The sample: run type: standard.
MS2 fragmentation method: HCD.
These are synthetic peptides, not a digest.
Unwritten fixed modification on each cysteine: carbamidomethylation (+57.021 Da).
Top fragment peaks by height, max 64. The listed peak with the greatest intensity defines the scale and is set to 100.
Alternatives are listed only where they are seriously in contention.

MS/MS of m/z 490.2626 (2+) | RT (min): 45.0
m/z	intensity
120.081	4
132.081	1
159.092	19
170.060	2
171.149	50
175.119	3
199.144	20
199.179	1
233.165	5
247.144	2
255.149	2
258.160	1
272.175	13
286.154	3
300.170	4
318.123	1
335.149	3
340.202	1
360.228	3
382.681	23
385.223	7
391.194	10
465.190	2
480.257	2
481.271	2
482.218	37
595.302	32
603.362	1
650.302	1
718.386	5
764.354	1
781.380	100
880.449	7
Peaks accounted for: 120.081 -> immonium F | 159.092 -> immonium W | 171.149 -> a2 | 175.119 -> y1 | 199.144 -> b2 | 258.160 -> int(VW-CO) | 272.175 -> int(WI-CO) | 286.154 -> int(VW) | 300.170 -> int(WI) | 318.123 -> y2-NH3 | 335.149 -> y2 | 382.681 -> y5-NH3++ | 385.223 -> b3 | 391.194 -> y5++ | 465.190 -> y3-NH3 | 482.218 -> y3 | 595.302 -> y4 | 764.354 -> y5-NH3 | 781.380 -> y5 | 880.449 -> y6
Proposed peptide: VVWIFCR
Confidence in the match: 99%
Runners-up: none
Modified residues: only the fixed ones
Calculated mass: 978.5109 Da
Precursor mass error: -0.3 ppm
Intensity explained: 92%
Bond coverage: 6 of 6
Measured neutral mass: 978.511 Da
Order not shown by the fragments: none